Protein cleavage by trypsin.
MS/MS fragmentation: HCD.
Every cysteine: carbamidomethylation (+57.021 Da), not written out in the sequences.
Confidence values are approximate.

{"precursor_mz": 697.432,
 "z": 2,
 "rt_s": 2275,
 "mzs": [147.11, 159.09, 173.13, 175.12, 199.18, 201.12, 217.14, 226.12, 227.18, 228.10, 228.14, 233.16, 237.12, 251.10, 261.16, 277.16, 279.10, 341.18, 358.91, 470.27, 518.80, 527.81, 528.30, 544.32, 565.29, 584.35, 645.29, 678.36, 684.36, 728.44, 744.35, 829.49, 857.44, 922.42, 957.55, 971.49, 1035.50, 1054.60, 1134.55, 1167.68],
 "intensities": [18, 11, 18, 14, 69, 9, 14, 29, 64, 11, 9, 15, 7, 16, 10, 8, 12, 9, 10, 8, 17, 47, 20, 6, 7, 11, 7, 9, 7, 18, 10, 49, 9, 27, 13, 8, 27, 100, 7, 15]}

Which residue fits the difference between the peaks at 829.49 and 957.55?
Difference 128.06, in line with glutamine (Q) (residue mass 128.06).

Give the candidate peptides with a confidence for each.
IILPQTALNALAR
Estimated confidence: very high, 99%
Next best: none

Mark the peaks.
1054.60	y10
199.18	a2
227.18	b2
829.49	y8
527.81	y10^2+
226.12	internal PQ
728.44	y7
518.80	y10-18^2+
1167.68	y11
175.12	y1
957.55	y9
584.35	y11^2+
228.14	internal LN
470.27	y9-18^2+
544.32	y5

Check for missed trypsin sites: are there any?
No missed cleavages.

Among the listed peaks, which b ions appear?
b2.

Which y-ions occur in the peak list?
y1, y5, y7, y8, y9, y10 and y11.